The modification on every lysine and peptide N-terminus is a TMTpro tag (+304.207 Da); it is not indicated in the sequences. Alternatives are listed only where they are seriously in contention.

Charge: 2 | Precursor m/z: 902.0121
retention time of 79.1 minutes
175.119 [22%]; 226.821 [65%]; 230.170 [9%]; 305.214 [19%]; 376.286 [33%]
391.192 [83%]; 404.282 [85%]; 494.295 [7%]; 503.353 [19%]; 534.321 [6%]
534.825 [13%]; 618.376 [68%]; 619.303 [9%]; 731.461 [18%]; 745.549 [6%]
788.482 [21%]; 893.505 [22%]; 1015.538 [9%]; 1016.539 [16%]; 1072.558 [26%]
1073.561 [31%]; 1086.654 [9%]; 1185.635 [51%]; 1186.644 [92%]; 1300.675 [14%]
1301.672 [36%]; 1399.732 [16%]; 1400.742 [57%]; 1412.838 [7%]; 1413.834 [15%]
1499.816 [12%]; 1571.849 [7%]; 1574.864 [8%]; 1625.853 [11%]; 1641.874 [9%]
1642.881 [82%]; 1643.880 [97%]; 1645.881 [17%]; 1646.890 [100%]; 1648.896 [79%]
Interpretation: VVDLGPTVVLDSER
Probability: 99%
Modified residues: only the fixed ones
Formula: C73[13C]7H136N18[15N]2O26
Explained intensity: 42%
Bond coverage: 8 of 13
Organism: Bdellovibrio bacteriovorus
Precursor neutral mass: 1802.010 Da
Identified fragments: {"b1+": 404.28, "y3+": 391.19, "b3+": 618.38, "y11+": 1185.64, "a1+": 376.29, "y10+ 13C": 1073.56, "y10+": 1072.56, "y1+": 175.12, "precursor-NH3++": 893.51, "b5+": 788.48, "b2+": 503.35, "whole tag": 305.21, "b4+": 731.46, "y13+": 1399.73, "y12+": 1300.68, "y9+": 1015.54, "y5+": 619.30, "b11+": 1412.84}

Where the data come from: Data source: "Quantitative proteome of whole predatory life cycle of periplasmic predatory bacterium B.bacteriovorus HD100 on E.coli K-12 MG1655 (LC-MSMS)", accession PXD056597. This one is from Bdellovibrio bacteriovorus HD100. Cleavage enzyme: trypsin. MS used: Orbitrap Fusion Lumos.